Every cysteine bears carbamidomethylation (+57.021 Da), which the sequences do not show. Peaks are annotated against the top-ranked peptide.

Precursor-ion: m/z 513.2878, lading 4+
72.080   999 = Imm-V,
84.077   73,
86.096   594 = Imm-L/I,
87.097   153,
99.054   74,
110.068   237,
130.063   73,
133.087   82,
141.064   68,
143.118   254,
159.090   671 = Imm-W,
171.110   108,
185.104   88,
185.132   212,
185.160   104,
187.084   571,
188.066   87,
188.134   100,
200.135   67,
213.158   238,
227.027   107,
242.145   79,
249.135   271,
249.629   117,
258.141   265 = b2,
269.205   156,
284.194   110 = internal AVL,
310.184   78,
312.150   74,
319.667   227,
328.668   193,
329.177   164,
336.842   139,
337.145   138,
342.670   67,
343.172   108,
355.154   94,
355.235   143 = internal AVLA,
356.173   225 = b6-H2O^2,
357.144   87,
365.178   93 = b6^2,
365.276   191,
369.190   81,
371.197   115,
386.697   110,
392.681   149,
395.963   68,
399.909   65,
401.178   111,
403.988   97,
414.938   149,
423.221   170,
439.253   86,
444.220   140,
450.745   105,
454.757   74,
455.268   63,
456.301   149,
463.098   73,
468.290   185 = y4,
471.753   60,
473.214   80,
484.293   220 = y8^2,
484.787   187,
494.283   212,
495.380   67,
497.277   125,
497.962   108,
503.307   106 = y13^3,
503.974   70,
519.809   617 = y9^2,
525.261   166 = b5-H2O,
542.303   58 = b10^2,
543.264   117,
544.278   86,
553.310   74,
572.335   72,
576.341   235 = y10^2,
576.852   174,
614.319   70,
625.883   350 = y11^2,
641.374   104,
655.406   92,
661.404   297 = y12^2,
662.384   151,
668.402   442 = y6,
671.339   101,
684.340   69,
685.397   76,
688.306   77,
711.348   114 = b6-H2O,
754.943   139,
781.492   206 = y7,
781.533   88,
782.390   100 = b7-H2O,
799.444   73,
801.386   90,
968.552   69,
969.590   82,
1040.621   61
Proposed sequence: EKDGIWAVLAWLSILAHK
Conf.: fairly high
Modifications: none | Calculated mass: 2049.1411 Da | Share of listed intensity explained: 40% | Backbone bonds with an ion: 10 of 17 | Precursor neutral mass: 2049.122 Da | Order taken from the database: E1-K2, D3-I5, S13-I14, L15-K18

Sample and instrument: Source organism: Morus alba. Conditions of this sample: material: suspension culture cells; extract: total protein, phenol extraction, tryptic digest; treatment: control (unelicited); time: 72 h. The peptides come from proteins digested with trypsin. The fragmentation method was CID, and the measurements were made on 6550 iFunnel Q-TOF LC/MS.